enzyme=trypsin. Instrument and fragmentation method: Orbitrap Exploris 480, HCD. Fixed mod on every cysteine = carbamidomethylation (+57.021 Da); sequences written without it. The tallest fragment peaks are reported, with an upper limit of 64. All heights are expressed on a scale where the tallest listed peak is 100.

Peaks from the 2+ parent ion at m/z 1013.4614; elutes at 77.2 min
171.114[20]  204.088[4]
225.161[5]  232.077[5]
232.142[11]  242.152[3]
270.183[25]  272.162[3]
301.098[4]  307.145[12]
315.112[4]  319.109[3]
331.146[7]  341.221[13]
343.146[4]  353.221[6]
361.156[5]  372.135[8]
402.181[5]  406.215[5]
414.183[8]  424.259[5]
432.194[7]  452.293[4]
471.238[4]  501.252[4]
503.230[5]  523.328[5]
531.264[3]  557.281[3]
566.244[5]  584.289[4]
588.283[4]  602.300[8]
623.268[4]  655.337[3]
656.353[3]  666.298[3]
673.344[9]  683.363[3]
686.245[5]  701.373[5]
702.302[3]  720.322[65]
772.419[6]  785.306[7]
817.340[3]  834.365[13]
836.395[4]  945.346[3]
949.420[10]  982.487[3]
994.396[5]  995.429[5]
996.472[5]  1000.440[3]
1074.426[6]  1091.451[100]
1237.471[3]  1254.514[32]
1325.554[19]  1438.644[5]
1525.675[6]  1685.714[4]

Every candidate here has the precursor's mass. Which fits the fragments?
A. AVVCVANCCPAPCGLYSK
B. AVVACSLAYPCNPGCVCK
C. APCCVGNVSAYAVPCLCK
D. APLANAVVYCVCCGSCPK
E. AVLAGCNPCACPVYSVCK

The answer is AVVACSLAYPCNPGCVCK, option B. Matched b and y ions stand at 2 for A, 19 for B, 1 for C, 1 for D and 3 for E.

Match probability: 99%
Assignments:
b2: 171.114
internal AC: 232.077
b3: 270.183
internal SLA: 272.162
internal ACS-H2O: 301.098
y2: 307.145
internal PGC: 315.112
internal ACS: 319.109
internal VAC: 331.146
b4: 341.221
internal CSL-H2O: 343.146
internal CSL: 361.156
internal PCN: 372.135
y3: 406.215
internal PGCV: 414.183
internal ACSL: 432.194
b5: 501.252
y4: 566.244
b6: 588.283
y5: 623.268
b7-H2O: 683.363
internal PCNPGC: 686.245
b7: 701.373
y6: 720.322
y7-NH3: 817.340
y7: 834.365
y8: 994.396
y9-NH3: 1074.426
y9: 1091.451
y10: 1254.514
y11: 1325.554
y12: 1438.644
y13: 1525.675
y14: 1685.714